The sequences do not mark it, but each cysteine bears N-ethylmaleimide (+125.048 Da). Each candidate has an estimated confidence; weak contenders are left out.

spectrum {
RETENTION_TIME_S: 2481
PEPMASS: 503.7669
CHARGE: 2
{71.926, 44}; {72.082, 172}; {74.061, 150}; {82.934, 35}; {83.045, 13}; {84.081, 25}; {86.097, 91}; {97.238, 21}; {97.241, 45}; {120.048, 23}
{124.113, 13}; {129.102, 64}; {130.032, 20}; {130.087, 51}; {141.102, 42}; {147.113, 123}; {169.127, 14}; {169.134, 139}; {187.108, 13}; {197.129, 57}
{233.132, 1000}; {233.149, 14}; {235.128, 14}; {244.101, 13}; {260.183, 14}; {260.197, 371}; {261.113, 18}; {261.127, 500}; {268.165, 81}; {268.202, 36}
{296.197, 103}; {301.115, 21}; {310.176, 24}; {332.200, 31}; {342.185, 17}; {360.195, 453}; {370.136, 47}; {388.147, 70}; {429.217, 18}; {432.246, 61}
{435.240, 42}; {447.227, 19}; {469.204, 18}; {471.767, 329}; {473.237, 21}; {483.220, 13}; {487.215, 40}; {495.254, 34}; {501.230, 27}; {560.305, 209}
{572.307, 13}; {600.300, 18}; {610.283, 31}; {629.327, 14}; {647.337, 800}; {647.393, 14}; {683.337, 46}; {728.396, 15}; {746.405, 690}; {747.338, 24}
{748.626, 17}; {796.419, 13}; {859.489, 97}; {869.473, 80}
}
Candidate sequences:
* M(ox)LVSGAGDIK [confident]
Formula: C42H75N11O15S
Monoisotopic mass: 1005.5165 Da
Intensity explained: 82%
Cleavages seen: 7 of 9
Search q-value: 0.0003
Measured neutral mass: 1005.519 Da
Assignments: {"72.082": "immonium V", "84.081": "immonium K-NH3", "86.097": "immonium L/I", "120.048": "a1+", "129.102": "y1-H2O+", "130.087": "y1-NH3+", "147.113": "y1+", "187.108": "int. VS", "197.129": "b2-CH4SO+", "233.132": "a2+", "260.197": "y2+", "261.127": "b2+", "296.197": "b3-CH4SO+", "301.115": "int. GAGD", "332.200": "a3+", "342.185": "b3-H2O+", "360.195": "b3+", "429.217": "b4-H2O+", "432.246": "y4+", "447.227": "b4+", "471.767": "parent-CH4SO++", "495.254": "parent-NH3++", "560.305": "y6+", "629.327": "y7-H2O+", "647.337": "y7+", "683.337": "b8-CH4SO+", "728.396": "y8-H2O+", "746.405": "y8+", "747.338": "b8+", "796.419": "b9-CH4SO+", "859.489": "y9+"}

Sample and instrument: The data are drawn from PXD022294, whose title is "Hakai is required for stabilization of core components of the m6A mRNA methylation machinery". The analysed material came from Drosophila melanogaster. Recorded for this sample: strain: S2R+; material: cells; silac mix: Hakai knockdown (heavy) vs lacZ control knockdown (light), forward. Cleaved with trypsin. Instrument = Q Exactive Plus; fragmentation = HCD.